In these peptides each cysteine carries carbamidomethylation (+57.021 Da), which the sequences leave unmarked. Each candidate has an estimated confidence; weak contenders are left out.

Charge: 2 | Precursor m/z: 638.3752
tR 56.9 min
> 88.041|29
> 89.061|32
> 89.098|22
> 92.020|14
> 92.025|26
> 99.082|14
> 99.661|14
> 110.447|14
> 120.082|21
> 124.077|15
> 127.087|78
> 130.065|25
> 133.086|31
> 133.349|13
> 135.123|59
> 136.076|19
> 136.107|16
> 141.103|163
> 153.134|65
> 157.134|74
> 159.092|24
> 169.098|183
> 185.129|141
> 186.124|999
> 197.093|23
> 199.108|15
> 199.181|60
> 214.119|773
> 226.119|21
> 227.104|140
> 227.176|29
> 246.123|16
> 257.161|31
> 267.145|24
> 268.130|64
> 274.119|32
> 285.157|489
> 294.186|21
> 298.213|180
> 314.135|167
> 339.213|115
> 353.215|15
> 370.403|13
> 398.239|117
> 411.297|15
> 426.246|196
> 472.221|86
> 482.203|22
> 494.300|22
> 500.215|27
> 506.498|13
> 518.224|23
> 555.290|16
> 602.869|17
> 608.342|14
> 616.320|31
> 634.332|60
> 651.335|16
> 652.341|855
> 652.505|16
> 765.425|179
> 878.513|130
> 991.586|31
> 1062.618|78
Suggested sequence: NVAILIPESWK[Label:13C(6)]
Match confidence: 0.99
Molecular formula: C54[13C]6H96N14O16; Calculated monoisotopic mass: 1274.7330 Da; Precursor mass error: +2.2 ppm
Ion assignments: y1-H2O (135.123) | y1-NH3 (136.107) | y1 (153.134) | int AI-CO (157.134) | Imm-W (159.092) | int AI (185.129) | a2 (186.124) | b2-NH3 (197.093) | int PE-CO (199.108) | int IL-CO (199.181) | b2 (214.119) | int PE (227.104) | int IL (227.176) | int SW-CO (246.123) | a3 (257.161) | b3-H2O (267.145) | b3-NH3 (268.130) | int SW (274.119) | b3 (285.157) | int AIL (298.213) | int PES (314.135) | y2 (339.213) | b4 (398.239) | int AILI (411.297) | y3 (426.246) | b5-NH3 (494.300) | int PESW (500.215) | y4 (555.290) | y5-H2O (634.332) | y5 (652.341) | y6 (765.425) | y7 (878.513) | y8 (991.586)

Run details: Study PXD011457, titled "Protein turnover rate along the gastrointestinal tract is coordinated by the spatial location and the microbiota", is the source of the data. Organism of origin: Mus musculus. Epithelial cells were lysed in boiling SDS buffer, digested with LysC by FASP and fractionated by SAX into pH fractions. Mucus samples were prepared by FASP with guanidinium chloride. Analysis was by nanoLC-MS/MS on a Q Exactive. MS2 fragmentation method: HCD.